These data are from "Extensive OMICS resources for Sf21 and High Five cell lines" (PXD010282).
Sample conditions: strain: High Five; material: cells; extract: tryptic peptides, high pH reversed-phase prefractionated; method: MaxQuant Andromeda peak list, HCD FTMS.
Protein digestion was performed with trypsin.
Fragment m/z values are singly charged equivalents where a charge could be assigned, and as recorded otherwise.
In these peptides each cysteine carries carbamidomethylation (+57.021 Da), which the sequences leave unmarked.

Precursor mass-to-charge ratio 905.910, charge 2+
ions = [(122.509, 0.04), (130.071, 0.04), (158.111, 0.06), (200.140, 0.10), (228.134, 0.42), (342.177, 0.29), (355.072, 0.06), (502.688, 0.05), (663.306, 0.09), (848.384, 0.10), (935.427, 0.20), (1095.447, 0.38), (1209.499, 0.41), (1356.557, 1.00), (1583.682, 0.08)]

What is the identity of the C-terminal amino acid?
Arginine, symbol R.

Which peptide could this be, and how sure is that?
VQNIFNCSGQESSAGGR
ID confidence: 0.99

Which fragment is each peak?
1356.557 y13, 228.134 b2, 1209.499 y12, 1095.447 y11, 342.177 b3, 848.384 y9, 200.140 a2, 663.306 y7, 1583.682 y15

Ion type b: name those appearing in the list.
b2 and b3.

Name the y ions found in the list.
y7, y9, y11, y12, y13 and y15.

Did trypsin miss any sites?
Count: 0.

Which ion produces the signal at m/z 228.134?
For m/z 228.134, the assignment is b2: the first 2 residues (VQ), charge 1+.